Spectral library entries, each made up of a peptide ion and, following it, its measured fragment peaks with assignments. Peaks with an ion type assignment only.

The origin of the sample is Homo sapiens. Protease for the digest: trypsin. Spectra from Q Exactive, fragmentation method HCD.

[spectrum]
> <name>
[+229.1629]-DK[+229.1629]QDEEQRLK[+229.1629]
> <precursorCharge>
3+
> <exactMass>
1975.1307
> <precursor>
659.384
#mz	rel_int (%)	ion
230.170	98	cleaved tag
345.197	27	b1
376.276	38	y1
387.263	67	y4^2+
451.784	41	y5^2+
473.273	34	b4^2+
489.360	32	y2
516.306	100	y6^2+
537.794	8	b5^2+
544.653	76	y9^3+
653.378	19	precursor-18^3+
653.708	70	precursor-17^3+
744.397	20	b8^2+
816.475	32	y9^2+
945.541	67	b4
1031.608	21	y6
1074.586	18	b5
1203.627	15	b6
ID confidence: very strong

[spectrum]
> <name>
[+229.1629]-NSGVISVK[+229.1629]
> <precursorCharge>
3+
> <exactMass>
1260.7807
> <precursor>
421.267
#mz	rel_int (%)	ion
173.129	4	IS-28 internal
201.124	4	IS internal
230.170	50	cleaved tag
344.213	12	b1
376.276	95	y1
403.250	4	a2
413.234	4	b2-18
431.245	19	b2
460.271	8	a3
470.256	4	b3-18
475.344	29	y2
488.267	100	b3
544.365	4	y3-18
559.340	55	a4
562.376	71	y3
587.335	76	b4
675.458	6	y4
700.418	6	b5
769.440	8	b6-18
ID confidence: very strong

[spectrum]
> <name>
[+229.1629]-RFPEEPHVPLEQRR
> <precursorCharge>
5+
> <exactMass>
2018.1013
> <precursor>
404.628
#mz	rel_int (%)	ion
120.081	21	Imm-F
175.119	36	y1
230.143	19	y3^2+
230.170	53	cleaved tag
351.206	12	y5^2+
380.221	24	b4^2+
391.219	12	y6-17^2+
399.732	100	y6^2+
444.742	46	b5^2+
449.266	19	y7^2+
493.268	60	b6^2+
516.312	18	b2-17
561.797	20	b7^2+
571.294	12	y4-17
684.378	16	y5-17
ID confidence: very strong